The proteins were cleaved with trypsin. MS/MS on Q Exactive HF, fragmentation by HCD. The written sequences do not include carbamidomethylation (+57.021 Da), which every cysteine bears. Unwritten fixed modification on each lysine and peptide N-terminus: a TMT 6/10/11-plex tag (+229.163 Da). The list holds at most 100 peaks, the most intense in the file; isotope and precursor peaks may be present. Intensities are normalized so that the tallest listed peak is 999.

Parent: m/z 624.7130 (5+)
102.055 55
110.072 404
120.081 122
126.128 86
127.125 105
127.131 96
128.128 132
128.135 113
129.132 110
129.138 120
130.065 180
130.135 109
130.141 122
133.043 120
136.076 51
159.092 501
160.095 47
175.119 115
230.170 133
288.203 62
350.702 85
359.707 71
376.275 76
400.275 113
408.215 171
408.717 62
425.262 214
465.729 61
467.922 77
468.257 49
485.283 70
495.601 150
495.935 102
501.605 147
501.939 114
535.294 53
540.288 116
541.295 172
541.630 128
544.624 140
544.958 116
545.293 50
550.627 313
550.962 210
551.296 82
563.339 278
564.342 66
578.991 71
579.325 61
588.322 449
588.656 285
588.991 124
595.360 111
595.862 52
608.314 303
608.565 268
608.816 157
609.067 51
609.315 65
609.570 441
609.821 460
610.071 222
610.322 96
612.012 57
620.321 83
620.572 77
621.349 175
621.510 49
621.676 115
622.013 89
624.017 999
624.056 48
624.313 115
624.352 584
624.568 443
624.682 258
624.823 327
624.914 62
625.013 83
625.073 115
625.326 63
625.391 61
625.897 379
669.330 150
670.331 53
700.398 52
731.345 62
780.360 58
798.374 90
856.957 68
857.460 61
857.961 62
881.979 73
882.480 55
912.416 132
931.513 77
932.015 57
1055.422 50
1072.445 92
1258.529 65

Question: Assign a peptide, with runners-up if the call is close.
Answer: GIYHN[+0.9840]DNKTFLVWCNEEDHLR - high

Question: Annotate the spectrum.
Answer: 175.119 -> y1, 288.203 -> y2, 425.262 -> y3, 540.288 -> y4, 669.330 -> y5, 798.374 -> y6, 912.416 -> y7, 1072.445 -> y8, 1258.529 -> y9, 400.275 -> b2, 563.339 -> b3, 700.398 -> b4, 350.702 -> b4²⁺, 408.215 -> b5²⁺, 465.729 -> b6²⁺, 467.922 -> b8³⁺, 501.605 -> b9³⁺, 550.627 -> b10³⁺, 881.979 -> b11²⁺, 588.322 -> b11³⁺, 931.513 -> b12²⁺, 621.349 -> b12³⁺, 780.360 -> y6-H2O, 1055.422 -> y8-NH3, 102.055 -> imm E, 110.072 -> imm H, 120.081 -> imm F, 133.043 -> imm C(cam), 136.076 -> imm Y, 159.092 -> imm W, 230.170 -> cleaved tag, 126.128 -> reporter ion, 127.125 -> reporter ion, 127.131 -> reporter ion, 128.128 -> reporter ion, 128.135 -> reporter ion, 129.132 -> reporter ion, 129.138 -> reporter ion, 130.135 -> reporter ion, 130.141 -> reporter ion, 160.095 -> imm W+i, 408.717 -> b5²⁺+i, 468.257 -> b8³⁺+i, 501.939 -> b9³⁺+i, 550.962 -> b10³⁺+i, 551.296 -> b10³⁺+2i, 564.342 -> b3+i, 588.656 -> b11³⁺+i, 588.991 -> b11³⁺+2i, 670.331 -> y5+i, 882.480 -> b11²⁺+i, 932.015 -> b12²⁺+i

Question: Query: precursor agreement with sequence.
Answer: The computed m/z is 624.7140; the error is therefore -1.6 ppm.

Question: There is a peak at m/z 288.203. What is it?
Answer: Identity of m/z 288.203: y2 - the last 2 residues (LR), charge 1+.